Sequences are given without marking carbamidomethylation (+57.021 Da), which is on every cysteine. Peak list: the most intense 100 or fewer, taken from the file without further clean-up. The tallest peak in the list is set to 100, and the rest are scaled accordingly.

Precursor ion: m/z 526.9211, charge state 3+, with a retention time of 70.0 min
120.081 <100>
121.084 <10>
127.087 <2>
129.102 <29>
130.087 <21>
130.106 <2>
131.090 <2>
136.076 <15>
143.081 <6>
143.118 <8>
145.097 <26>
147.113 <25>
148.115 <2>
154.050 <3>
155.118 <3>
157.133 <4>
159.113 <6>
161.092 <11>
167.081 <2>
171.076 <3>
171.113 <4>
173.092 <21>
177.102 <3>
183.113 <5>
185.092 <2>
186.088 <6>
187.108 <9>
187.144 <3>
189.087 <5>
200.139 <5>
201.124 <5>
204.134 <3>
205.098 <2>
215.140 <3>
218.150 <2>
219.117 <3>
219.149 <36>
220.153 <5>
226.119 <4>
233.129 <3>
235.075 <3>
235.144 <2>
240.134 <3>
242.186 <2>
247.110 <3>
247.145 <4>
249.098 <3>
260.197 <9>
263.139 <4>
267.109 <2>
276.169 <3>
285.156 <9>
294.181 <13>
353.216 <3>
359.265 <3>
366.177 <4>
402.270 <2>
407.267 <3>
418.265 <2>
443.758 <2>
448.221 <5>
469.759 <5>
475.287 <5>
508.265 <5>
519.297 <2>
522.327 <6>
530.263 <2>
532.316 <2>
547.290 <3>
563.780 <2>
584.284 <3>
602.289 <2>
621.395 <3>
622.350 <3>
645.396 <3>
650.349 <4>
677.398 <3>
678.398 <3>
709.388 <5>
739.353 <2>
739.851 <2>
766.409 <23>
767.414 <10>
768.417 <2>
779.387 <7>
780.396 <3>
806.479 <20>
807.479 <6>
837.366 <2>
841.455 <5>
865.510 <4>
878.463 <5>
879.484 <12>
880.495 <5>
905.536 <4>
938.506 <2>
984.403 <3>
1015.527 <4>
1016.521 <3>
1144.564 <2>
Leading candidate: TSM(+15.99)VEHVENELFK
Match probability: 0.99
Modifications: oxidation on M3
Theoretical neutral mass: 1577.7396 Da
Precursor mass error: +1.2 ppm
Bonds covered: 10 of 12
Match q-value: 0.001
Neutral mass: 1577.741 Da
Order taken from the database: M3-V4, N9-E10
Matched peaks: imm(F) (120.08), imm(F) isotope (121.08), y1-18 (129.10), y1-17 (130.09), y1-18 isotope (130.11), y1-17 isotope (131.09), y1 (147.11), y1 isotope (148.12), a2 (161.09), b2-18 (171.08), b2 (189.09), y3^2 (204.13), y2-18 (276.17), y2 (294.18), internal-VEH (366.18), y3 (407.27), y8^2 (508.27), y9-18^2 (563.78), y5 (650.35), y12^2 (739.35), y12^2 isotope (739.85), y6 (779.39), y6 isotope (780.40), y7 (878.46), y8 (1015.53), y9 (1144.56)

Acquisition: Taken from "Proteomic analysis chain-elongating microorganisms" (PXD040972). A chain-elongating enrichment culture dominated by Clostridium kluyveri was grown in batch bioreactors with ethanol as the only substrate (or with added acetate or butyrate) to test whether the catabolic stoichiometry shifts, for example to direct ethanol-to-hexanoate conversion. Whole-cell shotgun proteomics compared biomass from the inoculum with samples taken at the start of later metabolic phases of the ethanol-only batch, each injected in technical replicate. The sample: organism: Clostridium kluyveri-dominated enrichment culture; material: cell pellet; medium: mineral medium. Proteins were proteolysed with trypsin. The mass spectrometer used was Q Exactive, with HCD as the fragmentation method.